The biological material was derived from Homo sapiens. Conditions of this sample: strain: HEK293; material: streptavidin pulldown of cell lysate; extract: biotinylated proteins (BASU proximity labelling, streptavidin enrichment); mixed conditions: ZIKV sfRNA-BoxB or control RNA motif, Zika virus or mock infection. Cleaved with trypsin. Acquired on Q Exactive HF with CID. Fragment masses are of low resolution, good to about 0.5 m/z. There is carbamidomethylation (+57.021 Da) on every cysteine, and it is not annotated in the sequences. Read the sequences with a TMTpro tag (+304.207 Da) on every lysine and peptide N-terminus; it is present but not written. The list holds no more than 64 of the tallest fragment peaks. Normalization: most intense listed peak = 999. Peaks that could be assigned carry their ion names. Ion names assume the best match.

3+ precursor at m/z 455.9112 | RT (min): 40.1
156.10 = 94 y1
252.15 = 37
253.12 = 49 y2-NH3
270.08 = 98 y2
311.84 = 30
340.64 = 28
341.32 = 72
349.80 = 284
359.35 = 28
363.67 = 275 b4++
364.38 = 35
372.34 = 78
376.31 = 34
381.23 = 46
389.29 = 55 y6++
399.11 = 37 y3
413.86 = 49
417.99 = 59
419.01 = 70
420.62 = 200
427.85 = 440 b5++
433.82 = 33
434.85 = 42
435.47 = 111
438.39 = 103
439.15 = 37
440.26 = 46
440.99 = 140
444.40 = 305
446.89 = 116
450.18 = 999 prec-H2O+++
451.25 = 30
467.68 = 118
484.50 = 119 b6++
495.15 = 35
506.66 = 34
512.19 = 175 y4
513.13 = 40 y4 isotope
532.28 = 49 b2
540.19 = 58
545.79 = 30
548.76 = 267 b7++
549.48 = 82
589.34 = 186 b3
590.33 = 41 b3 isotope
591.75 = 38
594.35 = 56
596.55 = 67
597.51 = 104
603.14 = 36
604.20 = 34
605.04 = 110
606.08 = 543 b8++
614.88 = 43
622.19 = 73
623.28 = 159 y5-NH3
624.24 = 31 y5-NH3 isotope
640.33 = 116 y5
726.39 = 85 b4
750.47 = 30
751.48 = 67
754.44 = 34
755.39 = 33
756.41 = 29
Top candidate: LNGHQLENH (confident)
Mods: only the fixed ones; Formula: C52[13C]7H93N17[15N]2O18; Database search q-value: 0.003; Species: Homo sapiens; Cleavage: one end was not made by the enzyme; Residues whose order the peaks leave open: L1-N2